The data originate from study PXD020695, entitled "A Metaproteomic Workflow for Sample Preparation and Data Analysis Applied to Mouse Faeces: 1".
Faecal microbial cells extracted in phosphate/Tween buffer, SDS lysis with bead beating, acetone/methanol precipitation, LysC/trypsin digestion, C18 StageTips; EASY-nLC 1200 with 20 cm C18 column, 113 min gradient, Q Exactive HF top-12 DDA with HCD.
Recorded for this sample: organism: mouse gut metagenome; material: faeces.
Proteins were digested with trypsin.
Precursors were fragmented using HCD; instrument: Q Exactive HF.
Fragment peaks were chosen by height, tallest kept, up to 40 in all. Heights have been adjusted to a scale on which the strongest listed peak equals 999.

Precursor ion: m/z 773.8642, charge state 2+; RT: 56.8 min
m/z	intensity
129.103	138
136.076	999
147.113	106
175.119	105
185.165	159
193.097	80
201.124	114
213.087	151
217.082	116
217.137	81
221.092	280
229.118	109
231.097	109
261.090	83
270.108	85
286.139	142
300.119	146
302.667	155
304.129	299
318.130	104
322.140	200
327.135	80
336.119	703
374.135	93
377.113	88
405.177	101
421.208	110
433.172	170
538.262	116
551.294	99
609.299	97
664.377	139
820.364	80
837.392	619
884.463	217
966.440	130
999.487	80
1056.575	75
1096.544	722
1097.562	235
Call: YGTEPDGYINYVR, probability 0.99
Modified residues: none | Chemical formula: C70H99N17O23 | Calculated mass: 1545.7100 Da | Precursor error: +2.5 ppm | Cleavages seen: 8 of 12 | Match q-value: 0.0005 | Measured neutral mass: 1545.714 Da | Order taken from the database: Y1-G2, G7-Y8, N10-V12
Peaks accounted for:
y1: 175.119
y4: 551.294
y5: 664.377
y7: 884.463
y8: 999.487
y9: 1096.544
b2: 221.092
b3: 322.140
b3-18: 304.129
b4-18: 433.172
a2: 193.097
PD internal: 213.087
TE internal: 231.097
PDG internal: 270.108
DGY internal: 336.119
imm. Y: 136.076